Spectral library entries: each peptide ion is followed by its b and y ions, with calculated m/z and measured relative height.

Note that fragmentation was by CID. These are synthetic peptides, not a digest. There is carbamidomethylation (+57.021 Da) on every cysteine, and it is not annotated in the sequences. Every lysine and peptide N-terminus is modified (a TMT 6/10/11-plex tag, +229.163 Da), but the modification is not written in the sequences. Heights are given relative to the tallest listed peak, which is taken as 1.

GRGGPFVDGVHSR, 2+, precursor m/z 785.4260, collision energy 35
399.210,0.02 [y3]
401.232,0.05 [b6^2]
443.293,0.04 [b2]
498.278,0.01 [y4]
500.314,0.01 [b3]
507.262,0.01 [y9^2]
508.280,0.02 [b8^2]
555.300,1.00 [y5]
557.336,0.05 [b4]
586.325,0.03 [b10^2]
642.334,0.01 [y12^2]
654.388,0.05 [b5]
670.327,0.05 [y6]
698.370,0.13 [b12^2]
769.395,0.05 [y7]
900.525,0.03 [b7]
1013.516,0.02 [y9]
1015.552,0.96 [b8]
1070.538,0.02 [y10]
1072.574,0.01 [b9]
1127.559,0.07 [y11]
1171.642,0.05 [b10]
1308.701,0.01 [b11]
1395.733,0.04 [b12]

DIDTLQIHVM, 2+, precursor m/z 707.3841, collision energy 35
345.197,0.01 [b1]
386.186,0.08 [y3]
458.281,0.03 [b2]
499.270,0.03 [y4]
535.289,0.01 [y9^2]
573.308,0.13 [b3]
583.324,0.95 [b8^2]
627.328,0.02 [y5]
632.859,1.00 [b9^2]
674.356,0.20 [b4]
787.440,0.06 [b5]
841.460,0.07 [y7]
915.498,0.28 [b6]
1028.583,0.52 [b7]
1165.641,0.01 [b8]

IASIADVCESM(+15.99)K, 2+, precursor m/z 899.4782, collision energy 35
343.254,0.17 [b1]
376.276,0.17 [y1]
414.291,0.17 [b2]
501.323,0.17 [b3]
610.343,0.17 [y3]
614.407,0.25 [b4]
685.445,0.25 [b5]
800.472,1.00 [b6]
998.485,0.50 [y6]
1113.512,0.25 [y7]
1184.549,0.33 [y8]
1188.613,0.17 [b9]
1384.665,0.17 [y10]
1455.702,0.25 [y11]

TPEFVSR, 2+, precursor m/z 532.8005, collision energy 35
175.119,0.17 [y1]
262.151,0.01 [y2]
331.218,0.48 [b1]
361.219,0.02 [y3]
367.695,0.01 [y6^2]
428.271,0.01 [b2]
508.288,0.60 [y4]
557.313,0.55 [b3]
637.330,0.02 [y5]
704.382,0.32 [b4]
734.383,1.00 [y6]
803.450,0.37 [b5]
890.482,0.29 [b6]

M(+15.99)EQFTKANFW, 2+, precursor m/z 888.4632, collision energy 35
352.166,0.01 [y2]
377.206,0.03 [b1]
506.248,0.09 [b2]
537.246,0.01 [y4]
571.813,0.01 [y7^2]
620.344,0.16 [b6^2]
634.307,0.06 [b3]
635.843,0.01 [y8^2]
655.863,0.22 [b7^2]
700.364,0.02 [y9^2]
712.884,0.55 [b8^2]
781.375,0.09 [b4]
786.418,1.00 [b9^2]
894.503,0.13 [y5]
995.551,0.20 [y6]
1142.620,0.20 [y7]
1239.681,0.02 [b6]
1270.678,0.26 [y8]
1310.718,0.02 [b7]
1399.721,0.16 [y9]

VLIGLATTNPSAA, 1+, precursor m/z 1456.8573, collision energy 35
442.323,0.07 [b2]
555.407,0.16 [b3]
612.428,0.20 [b4]
725.512,0.31 [b5]
796.549,0.41 [b6]
897.597,0.28 [b7]
902.458,0.01 [y10]
998.645,0.10 [b8]
1015.542,0.01 [y11]
1112.688,1.00 [b9]
1128.626,0.01 [y12]
1209.740,0.05 [b10]
1296.772,0.11 [b11]
1367.810,0.23 [b12]

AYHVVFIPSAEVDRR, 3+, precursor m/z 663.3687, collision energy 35
273.161,0.10 [y4^2]
301.207,0.71 [b1]
331.220,0.31 [y2]
337.683,0.03 [y5^2]
350.703,0.56 [b4^2]
373.201,0.02 [y6^2]
400.237,1.00 [b5^2]
416.717,0.05 [y7^2]
446.247,0.09 [y3]
464.271,0.19 [b2]
465.244,0.38 [y8^2]
473.771,0.41 [b6^2]
521.786,0.05 [y9^2]
530.313,0.09 [b7^2]
545.315,0.04 [y4]
578.839,0.03 [b8^2]
595.320,0.07 [y10^2]
601.330,0.48 [b3]
622.355,0.06 [b9^2]
644.854,0.14 [y11^2]
674.358,0.02 [y5]
694.388,0.08 [y12^2]
700.398,0.18 [b4]
722.395,0.08 [b11^2]
745.395,0.03 [y6]
762.918,0.12 [y13^2]
771.930,0.03 [b12^2]
799.466,0.18 [b5]
829.443,0.37 [b13^2]
832.427,0.06 [y7]
844.449,0.10 [y14^2]
907.494,0.33 [b14^2]
929.480,0.40 [y8]
946.535,0.24 [b6]
1042.564,0.03 [y9]
1059.619,0.41 [b7]
1189.632,0.03 [y10]
1288.701,0.01 [y11]
1443.783,0.02 [b11]
1657.879,0.07 [b13]

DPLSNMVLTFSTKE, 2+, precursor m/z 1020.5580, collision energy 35
345.197,0.59 [b1]
442.250,0.04 [b2]
505.318,0.17 [y2]
527.803,0.12 [y7^2]
555.334,0.15 [b3]
606.366,0.19 [y3]
642.366,0.14 [b4]
642.857,0.04 [y9^2]
693.398,0.55 [y4]
743.395,0.01 [y11^2]
756.409,0.36 [b5]
799.937,0.01 [y12^2]
840.466,0.56 [y5]
848.463,0.10 [y13^2]
887.449,0.60 [b6]
941.514,0.95 [y6]
947.031,0.56 [b13^2]
986.518,0.76 [b7]
1054.598,1.00 [y7]
1099.602,0.55 [b8]
1153.667,0.49 [y8]
1200.650,0.26 [b9]
1284.707,0.23 [y9]
1347.718,0.07 [b10]
1398.750,0.24 [y10]
1434.750,0.07 [b11]
1485.782,0.26 [y11]
1535.798,0.04 [b12]
1598.866,0.03 [y12]
1695.919,0.91 [y13]